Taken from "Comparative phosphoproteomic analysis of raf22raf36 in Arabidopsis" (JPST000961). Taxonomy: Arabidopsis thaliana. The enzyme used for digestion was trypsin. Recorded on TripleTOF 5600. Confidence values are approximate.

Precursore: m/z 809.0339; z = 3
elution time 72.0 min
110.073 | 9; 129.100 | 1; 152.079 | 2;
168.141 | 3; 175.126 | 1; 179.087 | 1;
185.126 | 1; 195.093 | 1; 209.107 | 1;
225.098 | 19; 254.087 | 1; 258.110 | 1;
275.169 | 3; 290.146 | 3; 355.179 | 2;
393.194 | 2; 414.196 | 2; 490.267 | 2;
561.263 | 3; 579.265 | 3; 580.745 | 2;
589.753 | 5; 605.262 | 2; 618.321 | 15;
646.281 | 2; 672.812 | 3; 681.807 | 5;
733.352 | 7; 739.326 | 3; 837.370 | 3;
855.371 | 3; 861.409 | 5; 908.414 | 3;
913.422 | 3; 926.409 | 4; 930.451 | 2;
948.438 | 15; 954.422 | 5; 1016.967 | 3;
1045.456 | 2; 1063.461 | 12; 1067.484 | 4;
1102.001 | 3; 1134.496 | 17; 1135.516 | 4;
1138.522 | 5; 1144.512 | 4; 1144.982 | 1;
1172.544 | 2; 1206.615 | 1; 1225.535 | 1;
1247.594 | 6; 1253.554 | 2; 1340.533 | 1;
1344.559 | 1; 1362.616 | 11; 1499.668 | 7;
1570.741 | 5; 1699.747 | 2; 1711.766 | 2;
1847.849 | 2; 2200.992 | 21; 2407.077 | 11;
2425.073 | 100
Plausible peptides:
#1 HSPAWFEAHDLADSQDGASIDR | 99%
PTMs: none; Chemical formula: C104H149N31O37; Monoisotopic mass: 2424.0731 Da; Error: +2.8 ppm; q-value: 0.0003
Explained peaks: 110.073 = imm. H, 225.098 = b2, 290.146 = y2, 355.179 = int(PAW), 393.194 = b4, 490.267 = y4, 561.263 = b5-H2O, 579.265 = b5, 580.745 = b10-H2O^2, 589.753 = b10^2, 618.321 = y6, 672.812 = b12-H2O^2, 681.807 = b12^2, 733.352 = y7, 739.326 = b13^2, 837.370 = b7-H2O, 855.371 = b7, 861.409 = y8, 908.414 = b8-H2O, 926.409 = b8, 948.438 = y9, 1016.967 = y18^2, 1045.456 = b9-H2O, 1063.461 = b9, 1134.496 = y11, 1135.516 = y21-H2O^2, 1144.512 = y21^2, 1247.594 = y12, 1362.616 = b12, 1499.668 = y14, 1699.747 = y16, 2200.992 = y20, 2425.073 = p